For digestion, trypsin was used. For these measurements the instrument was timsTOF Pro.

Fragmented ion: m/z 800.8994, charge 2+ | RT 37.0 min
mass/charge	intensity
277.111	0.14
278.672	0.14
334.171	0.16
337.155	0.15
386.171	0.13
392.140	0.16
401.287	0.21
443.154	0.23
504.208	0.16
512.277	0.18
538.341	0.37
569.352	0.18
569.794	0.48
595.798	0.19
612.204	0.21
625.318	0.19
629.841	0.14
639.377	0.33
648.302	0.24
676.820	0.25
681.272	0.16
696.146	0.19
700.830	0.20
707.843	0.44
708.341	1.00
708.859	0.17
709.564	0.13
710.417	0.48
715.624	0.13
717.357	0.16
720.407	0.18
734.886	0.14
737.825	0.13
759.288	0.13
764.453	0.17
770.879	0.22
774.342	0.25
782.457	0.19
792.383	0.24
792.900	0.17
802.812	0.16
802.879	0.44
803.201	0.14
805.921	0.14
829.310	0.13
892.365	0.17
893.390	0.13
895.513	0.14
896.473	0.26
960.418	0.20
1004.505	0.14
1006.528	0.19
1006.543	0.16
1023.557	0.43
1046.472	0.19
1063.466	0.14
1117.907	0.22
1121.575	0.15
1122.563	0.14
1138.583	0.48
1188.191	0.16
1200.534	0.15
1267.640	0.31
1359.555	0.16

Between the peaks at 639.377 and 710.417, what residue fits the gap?
For a gap of 71.040, the match is alanine (A), with residue mass 71.037.

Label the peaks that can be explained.
401.287 (y3+ +LIR); 538.341 (y4+ +H); 639.377 (y5+ +T); 710.417 (y6+ +A); 895.513 (y8+ +NA); 1023.557 (y9+ +Q); 512.277 (y9++); 1138.583 (y10+ +D); 569.794 (y10++); 1267.640 (y11+ +E); 707.843 (y12++ +F); 334.171 (b3+ +SVF); 1063.466 (b10+); 1200.534 (b11+ +H); 764.453 (y7-NH3+); 1006.543 (y9-NH3+); 1121.575 (y10-NH3+); 625.318 (y11-H2O++); 648.302 (b12-H2O++); 792.383 (parent-NH3++); 392.140 (internal FED)

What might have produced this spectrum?
SVFEDQNAATHLIR [99%]

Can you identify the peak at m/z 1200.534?
m/z: 1200.534 | Ion: b11+ | Description: the first 11 residues (SVFEDQNAATH), charge 1+

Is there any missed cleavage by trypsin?
No missed sites.